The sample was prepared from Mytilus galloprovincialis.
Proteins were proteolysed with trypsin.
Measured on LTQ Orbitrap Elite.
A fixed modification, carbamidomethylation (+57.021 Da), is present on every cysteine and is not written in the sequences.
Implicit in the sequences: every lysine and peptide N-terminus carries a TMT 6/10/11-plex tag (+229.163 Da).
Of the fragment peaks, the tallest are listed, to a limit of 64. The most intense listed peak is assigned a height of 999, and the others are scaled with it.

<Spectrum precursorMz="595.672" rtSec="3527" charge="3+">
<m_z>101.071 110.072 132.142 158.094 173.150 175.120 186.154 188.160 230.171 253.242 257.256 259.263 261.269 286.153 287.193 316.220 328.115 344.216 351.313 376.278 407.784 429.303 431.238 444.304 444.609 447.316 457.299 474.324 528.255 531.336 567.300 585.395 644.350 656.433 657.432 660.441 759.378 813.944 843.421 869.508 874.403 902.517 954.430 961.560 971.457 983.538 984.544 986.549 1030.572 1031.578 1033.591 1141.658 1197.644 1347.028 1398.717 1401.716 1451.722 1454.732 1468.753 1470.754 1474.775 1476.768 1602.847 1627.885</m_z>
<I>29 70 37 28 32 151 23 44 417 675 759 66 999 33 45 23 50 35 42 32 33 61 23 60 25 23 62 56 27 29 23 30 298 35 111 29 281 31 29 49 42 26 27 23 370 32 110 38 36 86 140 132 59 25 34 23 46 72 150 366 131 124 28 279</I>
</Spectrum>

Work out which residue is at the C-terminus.
Arginine [R].

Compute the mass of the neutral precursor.
1783.994 Da [(m/z − 1.00728) × 3].

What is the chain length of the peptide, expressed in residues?
Residue count: 12.

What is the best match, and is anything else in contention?
1. GGLKPDDVNQQR (0.99)

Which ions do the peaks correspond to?
Q immonium 101.071; y1-NH3 158.094; y1 175.120; intact tag 230.171; y2-NH3 286.153; b1 287.193; a2 316.220; internal-PDD 328.115; b2 344.216; b4(2+) 407.784; a3 429.303; y3 431.238; b3 457.299; y4-NH3 528.255; y5 644.350; y6 759.378; y7 874.403; y8-NH3 954.430; y8 971.457; b7 1141.658

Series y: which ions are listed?
y1, y3, y5, y6, y7 and y8.

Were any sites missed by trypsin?
Missed cleavages: none.

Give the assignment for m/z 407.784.
m/z 407.784 is due to b4(2+), that is, the first 4 residues (GGLK), charge 2+.